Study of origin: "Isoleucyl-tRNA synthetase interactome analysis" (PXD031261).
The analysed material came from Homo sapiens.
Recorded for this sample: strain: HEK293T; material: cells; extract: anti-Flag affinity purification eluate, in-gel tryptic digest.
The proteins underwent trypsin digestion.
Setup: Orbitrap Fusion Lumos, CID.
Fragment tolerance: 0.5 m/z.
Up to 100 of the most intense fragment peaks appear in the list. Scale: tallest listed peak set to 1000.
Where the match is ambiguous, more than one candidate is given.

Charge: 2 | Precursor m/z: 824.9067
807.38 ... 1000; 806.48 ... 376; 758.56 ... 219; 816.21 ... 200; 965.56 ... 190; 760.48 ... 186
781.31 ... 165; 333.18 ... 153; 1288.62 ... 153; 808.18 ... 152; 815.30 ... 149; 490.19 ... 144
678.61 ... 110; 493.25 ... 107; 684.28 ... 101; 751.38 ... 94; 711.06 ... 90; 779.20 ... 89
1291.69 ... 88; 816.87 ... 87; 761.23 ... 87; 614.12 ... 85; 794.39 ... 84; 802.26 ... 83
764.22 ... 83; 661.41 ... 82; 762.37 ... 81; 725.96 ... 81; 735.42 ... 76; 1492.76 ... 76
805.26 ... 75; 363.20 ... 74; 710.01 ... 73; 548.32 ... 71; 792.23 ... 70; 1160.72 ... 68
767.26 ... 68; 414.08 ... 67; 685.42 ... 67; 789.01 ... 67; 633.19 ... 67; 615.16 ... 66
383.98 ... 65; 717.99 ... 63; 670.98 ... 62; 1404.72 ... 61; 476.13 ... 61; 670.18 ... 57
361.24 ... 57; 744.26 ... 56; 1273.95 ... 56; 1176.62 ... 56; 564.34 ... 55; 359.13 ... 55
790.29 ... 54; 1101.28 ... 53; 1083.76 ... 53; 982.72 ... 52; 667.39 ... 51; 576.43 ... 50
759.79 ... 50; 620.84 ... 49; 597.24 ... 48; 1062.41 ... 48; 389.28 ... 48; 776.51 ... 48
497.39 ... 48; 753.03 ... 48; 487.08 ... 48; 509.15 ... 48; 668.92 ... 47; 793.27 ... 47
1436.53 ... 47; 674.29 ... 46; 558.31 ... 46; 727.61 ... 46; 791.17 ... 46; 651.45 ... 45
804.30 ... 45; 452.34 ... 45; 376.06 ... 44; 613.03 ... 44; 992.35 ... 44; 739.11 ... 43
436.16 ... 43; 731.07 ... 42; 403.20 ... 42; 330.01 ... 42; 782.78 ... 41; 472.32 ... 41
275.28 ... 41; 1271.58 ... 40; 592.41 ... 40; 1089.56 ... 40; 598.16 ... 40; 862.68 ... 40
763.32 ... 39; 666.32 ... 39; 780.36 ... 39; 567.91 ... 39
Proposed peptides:
1. RGFPPEAINNFC(+57.02)AR: probable
Modified residues: carbamidomethylation on C12
Elemental formula: C72H109N23O20S
Precursor mass error: +2.9 ppm
Bond coverage: 4 of 13
Taxon: Homo sapiens
Annotation: 333.18 (a3) | 361.24 (b3) | 666.32 (b6-H2O) | 684.28 (b6) | 764.22 (y6-NH3) | 781.31 (y6) | 816.21 (precursor-H2O^2) | 816.87 (precursor-NH3^2) | 965.56 (y8 or b9-NH3) | 1271.58 (y11-NH3) | 1288.62 (y11) | 1492.76 (y13)